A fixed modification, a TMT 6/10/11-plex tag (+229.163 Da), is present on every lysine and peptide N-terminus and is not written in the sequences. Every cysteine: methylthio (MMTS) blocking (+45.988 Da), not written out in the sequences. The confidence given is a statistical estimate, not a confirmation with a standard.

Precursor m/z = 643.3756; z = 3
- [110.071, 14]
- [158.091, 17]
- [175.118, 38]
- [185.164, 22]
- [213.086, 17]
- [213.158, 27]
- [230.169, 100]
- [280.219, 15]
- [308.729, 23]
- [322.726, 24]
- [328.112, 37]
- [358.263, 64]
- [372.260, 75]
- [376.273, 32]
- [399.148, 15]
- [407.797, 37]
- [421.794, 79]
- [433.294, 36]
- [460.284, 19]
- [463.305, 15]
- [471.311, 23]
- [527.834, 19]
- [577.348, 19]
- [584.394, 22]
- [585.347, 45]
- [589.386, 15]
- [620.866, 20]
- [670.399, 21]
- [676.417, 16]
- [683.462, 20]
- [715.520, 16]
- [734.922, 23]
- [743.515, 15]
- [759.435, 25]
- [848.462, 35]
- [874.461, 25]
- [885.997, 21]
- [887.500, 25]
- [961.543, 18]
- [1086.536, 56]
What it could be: {"KGVVPDDAVETLAR": "99%"}
Calculated mass: 1927.1144 Da
Explained intensity: 58%
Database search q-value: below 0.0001
Protein match: Calpastatin (Cast, P27321)
Species: Rattus norvegicus
Measured neutral mass: 1927.105 Da
Assignments: {"175.118": "y1", "460.284": "y4", "759.435": "y7", "874.461": "y8", "1086.536": "y10", "322.726": "b2^2", "743.515": "b3", "372.260": "b3^2", "421.794": "b4^2", "527.834": "b6^2", "585.347": "b7^2", "620.866": "b8^2", "670.399": "b9^2", "734.922": "b10^2", "158.091": "y1-17", "715.520": "a3", "213.086": "internal-PD", "328.112": "internal-PDD", "399.148": "internal-PDDA", "230.169": "tag ion"}

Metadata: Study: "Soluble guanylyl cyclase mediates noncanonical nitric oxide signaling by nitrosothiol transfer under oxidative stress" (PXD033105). The study covers Mus musculus and Rattus norvegicus. The protease used was trypsin. Spectrometer: Q Exactive HF.